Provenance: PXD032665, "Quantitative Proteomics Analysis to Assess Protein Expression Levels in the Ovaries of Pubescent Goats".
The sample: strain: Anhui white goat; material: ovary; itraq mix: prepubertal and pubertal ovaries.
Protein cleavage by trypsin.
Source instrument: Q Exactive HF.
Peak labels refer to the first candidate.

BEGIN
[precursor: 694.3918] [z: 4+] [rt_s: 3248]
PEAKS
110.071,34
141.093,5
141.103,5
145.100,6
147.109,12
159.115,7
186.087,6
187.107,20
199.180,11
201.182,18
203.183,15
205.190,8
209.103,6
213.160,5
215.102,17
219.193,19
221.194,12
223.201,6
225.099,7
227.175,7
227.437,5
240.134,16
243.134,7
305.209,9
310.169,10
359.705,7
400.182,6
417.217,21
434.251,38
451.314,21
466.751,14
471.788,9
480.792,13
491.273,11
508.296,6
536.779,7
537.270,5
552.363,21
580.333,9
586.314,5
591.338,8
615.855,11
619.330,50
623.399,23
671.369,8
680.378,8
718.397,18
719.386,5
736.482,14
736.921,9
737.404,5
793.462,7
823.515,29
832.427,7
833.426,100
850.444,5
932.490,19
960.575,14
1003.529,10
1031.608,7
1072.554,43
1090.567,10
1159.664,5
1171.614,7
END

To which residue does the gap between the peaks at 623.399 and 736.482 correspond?
The gap equals 113.083 and corresponds to leucine or isoleucine (L/I), which has a residue mass of 113.084.

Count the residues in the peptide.
The peptide has 22 residues.

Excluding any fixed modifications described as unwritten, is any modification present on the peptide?
Yes, this peptide carries an iTRAQ 8-plex tag on the N-terminus and an iTRAQ 8-plex tag on K22.

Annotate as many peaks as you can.
833.43 -> b5; 619.33 -> b3; 1072.55 -> b8-H2O; 434.25 -> b1; 110.07 -> imm. H; 823.52 -> y5; 623.40 -> y3; 451.31 -> y1; 552.36 -> y2; 187.11 -> internal-SV; 932.49 -> b6; 718.40 -> b4; 215.10 -> internal-VD; 960.58 -> y6; 736.48 -> y4; 480.79 -> y6 2+; 615.86 -> y10 2+; 199.18 -> internal-LL-CO; 491.27 -> b2; 1003.53 -> b7; 1090.57 -> b8; 305.21 -> intact tag; 580.33 -> y9 2+; 471.79 -> y6-H2O 2+; 736.92 -> y12 2+; 671.37 -> y11-H2O 2+; 680.38 -> y11 2+; 591.34 -> y15 3+; 1171.61 -> b9-H2O; 227.18 -> internal-LL; 243.13 -> internal-LE; 225.10 -> internal-HS; 793.46 -> y13 2+; 1031.61 -> y7; 400.18 -> internal-GQVD; 209.10 -> internal-AH; 186.09 -> internal-GQ; 1159.66 -> y9; 213.16 -> internal-VL

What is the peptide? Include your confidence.
(itraq8)-EGQVDVASVLLEAGAAHSLATK(itraq8)
Match confidence: 0.99

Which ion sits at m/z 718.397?
For m/z 718.397, the assignment is b4: the first 4 residues (EGQV), charge 1+.

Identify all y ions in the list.
y1, y2, y3, y4, y5, y6, y7, y9, y10, y11, y12, y13 and y15.

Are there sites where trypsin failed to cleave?
No missed sites.

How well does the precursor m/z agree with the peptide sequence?
That is an error of -2.0 ppm, since the calculated m/z is 694.3932.